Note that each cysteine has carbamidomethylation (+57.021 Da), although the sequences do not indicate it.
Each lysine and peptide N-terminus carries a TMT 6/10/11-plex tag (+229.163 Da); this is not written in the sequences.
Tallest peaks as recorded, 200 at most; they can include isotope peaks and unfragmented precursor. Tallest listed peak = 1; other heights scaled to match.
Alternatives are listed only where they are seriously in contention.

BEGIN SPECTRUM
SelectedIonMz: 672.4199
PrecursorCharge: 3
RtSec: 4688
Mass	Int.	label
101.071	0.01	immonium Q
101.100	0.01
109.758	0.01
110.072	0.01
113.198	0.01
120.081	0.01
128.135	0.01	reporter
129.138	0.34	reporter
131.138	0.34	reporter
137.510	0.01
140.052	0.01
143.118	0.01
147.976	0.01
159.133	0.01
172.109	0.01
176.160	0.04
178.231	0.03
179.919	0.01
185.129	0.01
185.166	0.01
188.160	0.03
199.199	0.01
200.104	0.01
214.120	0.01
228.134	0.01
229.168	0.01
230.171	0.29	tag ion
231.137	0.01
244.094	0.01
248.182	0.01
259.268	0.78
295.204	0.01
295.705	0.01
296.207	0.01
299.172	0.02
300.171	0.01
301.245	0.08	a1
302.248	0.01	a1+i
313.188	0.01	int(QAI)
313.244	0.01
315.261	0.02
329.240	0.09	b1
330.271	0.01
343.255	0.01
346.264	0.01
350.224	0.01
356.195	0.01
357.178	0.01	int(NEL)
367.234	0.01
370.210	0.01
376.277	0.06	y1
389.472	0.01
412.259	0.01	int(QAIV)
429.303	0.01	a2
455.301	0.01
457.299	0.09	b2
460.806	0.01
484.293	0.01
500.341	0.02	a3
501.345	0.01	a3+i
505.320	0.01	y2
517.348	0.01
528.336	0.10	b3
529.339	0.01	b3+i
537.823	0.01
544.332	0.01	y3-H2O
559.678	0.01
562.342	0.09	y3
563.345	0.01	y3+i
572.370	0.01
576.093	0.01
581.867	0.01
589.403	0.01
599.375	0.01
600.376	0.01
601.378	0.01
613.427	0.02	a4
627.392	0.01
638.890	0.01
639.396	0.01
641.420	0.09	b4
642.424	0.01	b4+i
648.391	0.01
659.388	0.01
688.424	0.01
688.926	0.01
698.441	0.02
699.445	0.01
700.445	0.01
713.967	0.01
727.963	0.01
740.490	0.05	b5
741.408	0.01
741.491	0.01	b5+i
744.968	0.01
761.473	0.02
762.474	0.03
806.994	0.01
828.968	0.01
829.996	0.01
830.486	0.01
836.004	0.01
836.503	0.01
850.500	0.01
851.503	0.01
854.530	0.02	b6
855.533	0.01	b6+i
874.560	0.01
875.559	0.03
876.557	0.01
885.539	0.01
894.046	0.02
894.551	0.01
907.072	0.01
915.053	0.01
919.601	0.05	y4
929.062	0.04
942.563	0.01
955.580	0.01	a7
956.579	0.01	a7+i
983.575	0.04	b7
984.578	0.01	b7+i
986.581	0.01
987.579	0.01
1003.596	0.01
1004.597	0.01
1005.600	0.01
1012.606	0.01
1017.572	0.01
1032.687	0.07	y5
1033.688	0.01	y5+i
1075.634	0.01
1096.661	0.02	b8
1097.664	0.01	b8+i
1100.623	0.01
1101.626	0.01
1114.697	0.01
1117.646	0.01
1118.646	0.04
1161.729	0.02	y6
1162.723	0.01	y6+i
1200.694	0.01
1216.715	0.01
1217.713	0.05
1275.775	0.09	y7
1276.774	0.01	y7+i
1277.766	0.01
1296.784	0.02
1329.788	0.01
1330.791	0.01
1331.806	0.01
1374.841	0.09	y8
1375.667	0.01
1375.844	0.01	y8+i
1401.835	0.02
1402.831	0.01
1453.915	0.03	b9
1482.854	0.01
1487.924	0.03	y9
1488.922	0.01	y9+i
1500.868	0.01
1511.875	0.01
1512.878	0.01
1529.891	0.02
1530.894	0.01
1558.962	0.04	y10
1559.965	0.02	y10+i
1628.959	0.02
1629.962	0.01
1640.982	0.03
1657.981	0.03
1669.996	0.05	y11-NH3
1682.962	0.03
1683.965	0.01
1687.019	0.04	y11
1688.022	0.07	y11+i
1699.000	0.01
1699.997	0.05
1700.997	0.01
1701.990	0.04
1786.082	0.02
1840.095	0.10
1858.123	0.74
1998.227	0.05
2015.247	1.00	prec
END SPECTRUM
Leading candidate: VQAIVNELKGEK, 0.99
Error: -0.8 ppm
Matched intensity: 54%
Bonds covered: 11 of 11
From protein: Transcription termination/antitermination protein NusA (nusA, P32727)
Position in protein: 258-269
Species: Bacillus subtilis
Observed mass: 2014.238 Da

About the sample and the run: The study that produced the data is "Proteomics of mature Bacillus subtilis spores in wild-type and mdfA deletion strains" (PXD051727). The sample was sourced from Bacillus subtilis PY79. Recorded for this sample: strain: PY79; material: mature spores; extract: high pH reversed-phase peptide fraction; fraction: 6. The protein sample was treated with trypsin for digestion. Instrument = Orbitrap Fusion.